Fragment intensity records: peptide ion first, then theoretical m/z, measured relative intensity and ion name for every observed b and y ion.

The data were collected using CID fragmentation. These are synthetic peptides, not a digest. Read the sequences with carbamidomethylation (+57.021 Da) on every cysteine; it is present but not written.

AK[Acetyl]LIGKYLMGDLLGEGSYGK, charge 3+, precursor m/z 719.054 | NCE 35
227.618 = 1 [y4++];
242.150 = 2 [b2];
256.129 = 1 [y5++];
349.161 = 1 [y7++];
355.234 = 2 [b3];
367.198 = 7 [y3];
405.703 = 3 [y8++];
408.753 = 4 [b7++];
454.230 = 8 [y4];
462.245 = 3 [y9++];
465.295 = 2 [b8++];
468.318 = 1 [b4];
511.251 = 18 [y5];
519.759 = 2 [y10++];
525.340 = 2 [b5];
530.815 = 5 [b9++];
548.269 = 3 [y11++];
559.326 = 4 [b10++];
613.790 = 4 [y12++];
616.839 = 19 [b11++];
640.294 = 18 [y6];
653.434 = 15 [b6];
670.332 = 5 [y13++];
673.381 = 35 [b12++];
697.315 = 100 [y7];
729.923 = 5 [b13++];
751.863 = 5 [y14++];
758.434 = 17 [b14++];
810.399 = 29 [y8];
815.911 = 3 [y15++];
816.498 = 6 [b7];
822.955 = 27 [b15++];
844.422 = 3 [y16++];
851.466 = 11 [b16++];
894.982 = 14 [b17++];
900.964 = 3 [y17++];
923.483 = 4 [y9];
929.582 = 9 [b8];
957.506 = 5 [y18++];
976.514 = 13 [b18++];
1005.024 = 5 [b19++];
1038.510 = 2 [y10];
1042.558 = 1 [y19++];
1060.622 = 3 [b9];
1095.532 = 8 [y11];
1226.572 = 3 [y12];
1232.671 = 4 [b11];
1345.755 = 3 [b12]

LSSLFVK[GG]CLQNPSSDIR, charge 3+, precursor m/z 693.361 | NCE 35
201.123 = 2 [b2];
245.635 = 2 [y4++];
288.203 = 40 [y2];
289.151 = 5 [y5++];
337.677 = 14 [y6++];
394.698 = 11 [y7++];
401.239 = 5 [b4];
403.230 = 4 [y3];
458.728 = 7 [y8++];
490.262 = 6 [y4];
515.270 = 7 [y9++];
525.276 = 4 [b8++];
548.308 = 12 [b5];
577.294 = 9 [y5];
581.818 = 3 [b9++];
595.285 = 48 [y10++];
645.847 = 21 [b10++];
647.376 = 27 [b6];
674.347 = 76 [y6];
702.869 = 2 [b11++];
716.354 = 87 [y11++];
751.395 = 4 [b12++];
765.888 = 100 [y12++];
788.390 = 54 [y7];
794.911 = 4 [b13++];
838.427 = 4 [b14++];
839.422 = 71 [y13++];
889.514 = 27 [b7];
895.965 = 54 [y14++];
916.448 = 17 [y8];
939.481 = 37 [y15++];
952.483 = 5 [b16++];
982.997 = 8 [y16++];
1029.532 = 2 [y9];
1049.545 = 3 [b8];
1162.629 = 7 [b9];
1189.563 = 2 [y10];
1290.688 = 8 [b10];
1404.730 = 4 [b11]

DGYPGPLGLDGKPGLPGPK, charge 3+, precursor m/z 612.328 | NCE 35
336.119 = 5 [b3];
665.398 = 1 [y7];
673.396 = 3 [y14++];
701.906 = 6 [y15++];
750.433 = 100 [y16++]

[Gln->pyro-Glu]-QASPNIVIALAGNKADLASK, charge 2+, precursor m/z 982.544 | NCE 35
305.182 = 3 [y3];
367.161 = 2 [b4];
418.266 = 12 [y4];
481.204 = 18 [b5];
533.293 = 5 [y5];
579.828 = 1 [y12++];
594.288 = 100 [b6];
604.330 = 7 [y6];
636.370 = 3 [y13++];
685.904 = 5 [y14++];
693.357 = 41 [b7];
732.425 = 5 [y7];
742.446 = 6 [y15++];
806.441 = 25 [b8];
830.457 = 1 [b17++];
846.468 = 11 [y8];
847.994 = 25 [y17++];
877.478 = 29 [b9];
891.510 = 7 [y18++];
903.489 = 57 [y9];
909.491 = 1 [b19++];
974.527 = 21 [y10];
990.562 = 6 [b10];
1061.599 = 5 [b11];
1087.611 = 41 [y11];
1118.620 = 1 [b12];
1158.648 = 77 [y12];
1271.732 = 67 [y13];
1370.800 = 43 [y14];
1431.795 = 4 [b15];
1483.884 = 2 [y15];
1546.822 = 17 [b16];
1659.906 = 3 [b17];
1730.944 = 2 [b18]

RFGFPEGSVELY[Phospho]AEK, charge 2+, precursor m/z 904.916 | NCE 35
276.155 = 6 [y2];
304.177 = 6 [b2];
347.193 = 10 [y3];
361.198 = 9 [b3];
396.195 = 3 [b7++];
466.212 = 10 [y7++];
489.246 = 4 [b9++];
508.267 = 30 [b4];
509.728 = 2 [y8++];
538.239 = 5 [y9++];
553.767 = 11 [b10++];
590.222 = 36 [y4];
602.760 = 13 [y10++];
605.319 = 8 [b5];
610.309 = 11 [b11++];
703.306 = 36 [y5];
724.821 = 9 [y12++];
731.824 = 33 [b12++];
734.362 = 46 [b6];
753.332 = 11 [y13++];
767.342 = 15 [b13++];
791.383 = 21 [b7];
826.866 = 26 [y14++];
831.864 = 27 [b14++];
832.349 = 28 [y6];
878.416 = 100 [b8];
931.417 = 9 [y7];
977.484 = 43 [b9];
1018.449 = 13 [y8];
1075.471 = 61 [y9];
1106.526 = 53 [b10];
1204.513 = 9 [y10];
1219.611 = 49 [b11];
1301.566 = 22 [y11];
1448.635 = 16 [y12];
1462.640 = 19 [b12];
1505.656 = 23 [y13];
1533.677 = 28 [b13];
1652.724 = 3 [y14];
1662.720 = 21 [b14]

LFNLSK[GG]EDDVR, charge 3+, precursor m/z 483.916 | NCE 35
175.119 = 3 [y1];
261.160 = 19 [b2];
274.187 = 22 [y2];
375.203 = 13 [b3];
389.214 = 9 [y3];
409.232 = 3 [b6++];
438.215 = 16 [y6++];
473.753 = 13 [b7++];
488.287 = 2 [b4];
504.241 = 21 [y4];
531.267 = 5 [b8++];
538.273 = 23 [y8++];
575.319 = 7 [b5];
588.780 = 7 [b9++];
595.294 = 100 [y9++];
633.284 = 24 [y5];
668.828 = 33 [y10++];
817.457 = 1 [b6];
875.422 = 2 [y6];
962.454 = 5 [y7]